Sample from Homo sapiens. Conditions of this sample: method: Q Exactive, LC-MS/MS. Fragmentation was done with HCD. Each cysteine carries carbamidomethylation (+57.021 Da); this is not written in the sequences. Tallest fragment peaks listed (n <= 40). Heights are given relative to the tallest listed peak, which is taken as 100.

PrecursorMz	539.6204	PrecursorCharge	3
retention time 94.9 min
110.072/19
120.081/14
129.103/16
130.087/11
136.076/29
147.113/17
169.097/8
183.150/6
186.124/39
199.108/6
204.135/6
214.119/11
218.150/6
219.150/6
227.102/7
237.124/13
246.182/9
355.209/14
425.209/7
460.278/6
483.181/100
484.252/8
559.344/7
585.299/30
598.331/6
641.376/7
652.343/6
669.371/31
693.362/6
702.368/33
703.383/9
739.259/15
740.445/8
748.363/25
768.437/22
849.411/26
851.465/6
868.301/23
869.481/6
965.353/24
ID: NVIRDAVTYTEHAK (99%)
Modifications: none
Chemical formula: C70H113N21O23
Monoisotopic mass: 1615.8318 Da
Mass error: +4.7 ppm
Matched intensity: 59%
Bond coverage: 10 of 13
Source protein: Histone H4 (H4C1, P62805)
Protein positions: 65-78
Taxon: Homo sapiens
Measured neutral mass: 1615.839 Da
Peak identities: 110.072 (imm(H)), 129.103 (y(1)-H2O), 130.087 (y(1)-NH3), 136.076 (imm(Y)), 147.113 (y(1)), 186.124 (a(2)), 214.119 (b(2)), 218.150 (y(2)), 355.209 (y(3)), 425.209 (y(7)++), 484.252 (y(4)), 585.299 (y(5)), 598.331 (b(5)), 641.376 (a(6)), 652.343 (b(6)-NH3), 669.371 (b(6)), 693.362 (y(12)-H2O++), 702.368 (y(12)++), 740.445 (a(7)), 748.363 (y(6)), 768.437 (b(7)), 849.411 (y(7)), 869.481 (b(8))